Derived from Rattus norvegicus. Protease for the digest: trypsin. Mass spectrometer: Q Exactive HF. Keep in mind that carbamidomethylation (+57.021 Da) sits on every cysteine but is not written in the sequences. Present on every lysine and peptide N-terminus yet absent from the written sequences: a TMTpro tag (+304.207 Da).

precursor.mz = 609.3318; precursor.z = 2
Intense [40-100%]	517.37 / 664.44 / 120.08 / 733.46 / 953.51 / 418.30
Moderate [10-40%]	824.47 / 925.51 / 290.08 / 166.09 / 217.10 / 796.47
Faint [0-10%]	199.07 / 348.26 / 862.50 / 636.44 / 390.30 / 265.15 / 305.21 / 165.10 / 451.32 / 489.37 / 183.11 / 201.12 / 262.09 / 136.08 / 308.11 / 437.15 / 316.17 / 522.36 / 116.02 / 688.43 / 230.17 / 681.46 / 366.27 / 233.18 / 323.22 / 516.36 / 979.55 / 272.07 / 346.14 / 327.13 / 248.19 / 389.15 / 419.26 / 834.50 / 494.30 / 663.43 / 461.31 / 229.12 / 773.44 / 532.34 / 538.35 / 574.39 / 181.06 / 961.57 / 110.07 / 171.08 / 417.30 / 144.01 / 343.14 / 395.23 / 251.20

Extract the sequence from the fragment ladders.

The uncharged mass of the precursor at m/z 609.3318 (2+) is 1216.649 Da.

The b ions, taken from the N-terminus, build up from a proton (1.007):
b1 418.30: +417.29 = L/I with the terminal +304.21
b2 517.37: +99.07 = V
b3 664.44: +147.07 = F
b4 824.47: +160.03 = C(+57.02)
b5 953.51: +129.04 = E
Step from the last b ion to MH+ less water: 246.14 = a gap (could be F + V, in either order)

The steps fix LVFCE<gap 246.14>, where a mass stands for residues that they leave open. L stands for leucine or isoleucine, which have the same mass.

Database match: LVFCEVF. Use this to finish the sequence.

VF accounts for the 246.14 gap (calc. 246.137).
The whole peptide comes to 1216.649 Da, against 1216.649 measured.

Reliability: 0.95
Ion assignments:
* 166.09 = y1
* 265.15 = y2
* 418.30 = b1
* 517.37 = b2
* 664.44 = b3
* 824.47 = b4
* 953.51 = b5
* 390.30 = a1
* 489.37 = a2
* 636.44 = a3
* 796.47 = a4
* 925.51 = a5
* 201.12 = int EV-CO
* 229.12 = int EV
* 262.09 = int CE-CO
* 272.07 = int CE-H2O
* 290.08 = int CE
* 308.11 = int FC
* 389.15 = int CEV
* 437.15 = int FCE
* 120.08 = immonium F
* 305.21 = whole tag